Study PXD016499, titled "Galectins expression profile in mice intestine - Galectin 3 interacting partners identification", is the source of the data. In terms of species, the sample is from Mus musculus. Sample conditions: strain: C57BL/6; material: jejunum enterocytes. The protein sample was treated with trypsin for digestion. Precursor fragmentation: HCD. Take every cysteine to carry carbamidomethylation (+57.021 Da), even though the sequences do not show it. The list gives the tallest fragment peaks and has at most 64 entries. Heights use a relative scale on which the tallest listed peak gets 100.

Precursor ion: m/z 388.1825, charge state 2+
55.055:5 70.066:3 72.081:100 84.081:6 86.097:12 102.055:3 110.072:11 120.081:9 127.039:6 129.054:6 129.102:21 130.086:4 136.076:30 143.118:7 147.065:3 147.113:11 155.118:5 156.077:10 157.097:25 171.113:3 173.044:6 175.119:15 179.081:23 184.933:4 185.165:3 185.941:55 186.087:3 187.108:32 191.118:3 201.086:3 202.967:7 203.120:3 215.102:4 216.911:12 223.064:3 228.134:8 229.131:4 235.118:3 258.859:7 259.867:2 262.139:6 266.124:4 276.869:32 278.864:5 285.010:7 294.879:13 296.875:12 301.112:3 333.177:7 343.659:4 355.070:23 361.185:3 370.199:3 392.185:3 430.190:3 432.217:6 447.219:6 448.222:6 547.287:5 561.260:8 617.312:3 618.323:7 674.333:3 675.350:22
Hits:
1. DVEAADR, probability 90%
Modifications: none; Molecular formula: C30H50N10O14; Mass error: -0.4 ppm; Protein match: Lactase/phlorizin hydrolase (Lct, F8VPT3); Residues whose order the peaks leave open: D1-V2, A5-D6
Annotation: 175.119 y1 | 361.185 y3 | 432.217 y4 | 561.260 y5 | 215.102 b2 | 187.108 a2 | 72.081 imm(V) | 102.055 imm(E)